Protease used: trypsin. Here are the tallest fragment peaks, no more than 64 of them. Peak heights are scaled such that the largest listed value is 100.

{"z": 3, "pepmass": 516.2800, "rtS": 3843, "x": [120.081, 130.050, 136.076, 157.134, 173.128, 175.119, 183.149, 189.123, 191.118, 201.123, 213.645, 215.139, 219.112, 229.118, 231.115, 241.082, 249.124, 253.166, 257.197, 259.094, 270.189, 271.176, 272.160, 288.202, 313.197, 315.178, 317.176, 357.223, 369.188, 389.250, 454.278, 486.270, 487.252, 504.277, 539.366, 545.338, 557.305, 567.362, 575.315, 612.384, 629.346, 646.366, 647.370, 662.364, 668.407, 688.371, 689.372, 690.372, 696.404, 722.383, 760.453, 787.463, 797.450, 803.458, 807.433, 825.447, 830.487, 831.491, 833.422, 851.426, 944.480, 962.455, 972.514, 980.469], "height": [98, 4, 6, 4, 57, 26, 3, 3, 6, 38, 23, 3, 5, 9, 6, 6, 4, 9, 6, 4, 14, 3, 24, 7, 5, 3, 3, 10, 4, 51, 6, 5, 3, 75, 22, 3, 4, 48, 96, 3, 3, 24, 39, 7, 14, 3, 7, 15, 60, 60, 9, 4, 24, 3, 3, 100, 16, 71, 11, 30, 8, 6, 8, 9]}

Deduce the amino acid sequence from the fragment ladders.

Precursor neutral mass is 1545.818 Da (m/z 516.2800, charge state 3+).

y ions in order from the C-terminus, measured from water plus a proton (19.018):
y1 175.119: +156.101 = R
y2 288.202: +113.083 = L/I
y3 389.250: +101.048 = T
y4 504.277: +115.027 = D
y5 575.315: +71.038 = A
y6 722.383: +147.068 = F
y7 851.426: +129.043 = E
y8 980.469: +129.043 = E
Gap from the last y ion to MH+: 566.36 = a stretch of undetermined residues

b ladder as read from the N-terminus, with a proton (1.007) as the base:
b2 270.189: +269.182 = a gap that fits L/I + R (order open)
b3 357.223: +87.034 = S
b4 454.278: +97.055 = P
b5 567.362: +113.084 = L/I
b6 696.404: +129.042 = E
b7 825.447: +129.043 = E
b8 972.514: +147.067 = F

These singly charged ions give only part of the sequence: <269.182>SPLEEFADTLR. Mass does not tell L from I, so L stands for either.

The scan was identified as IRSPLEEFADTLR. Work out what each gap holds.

269.182 Da is IR, whose residues add up to 269.185.
The peptide's calculated mass is 1545.815 Da.

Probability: 0.99
Fragment annotation: 175.12 (y1+) | 288.20 (y2+) | 389.25 (y3+) | 504.28 (y4+) | 575.32 (y5+) | 722.38 (y6+) | 851.43 (y7+) | 980.47 (y8+) | 270.19 (b2+) | 357.22 (b3+) | 454.28 (b4+) | 567.36 (b5+) | 696.40 (b6+) | 825.45 (b7+) | 972.51 (b8+) | 271.18 (y2-NH3+) | 486.27 (y4-H2O+) | 487.25 (y4-NH3+) | 557.31 (y5-H2O+) | 833.42 (y7-H2O+) | 962.46 (y8-H2O+) | 253.17 (b2-NH3+) | 807.43 (b7-H2O+) | 539.37 (a5+) | 668.41 (a6+) | 797.45 (a7+) | 191.12 (int FA-CO) | 215.14 (int TL) | 219.11 (int FA) | 241.08 (int EE-H2O) | 259.09 (int EE) | 120.08 (imm(F))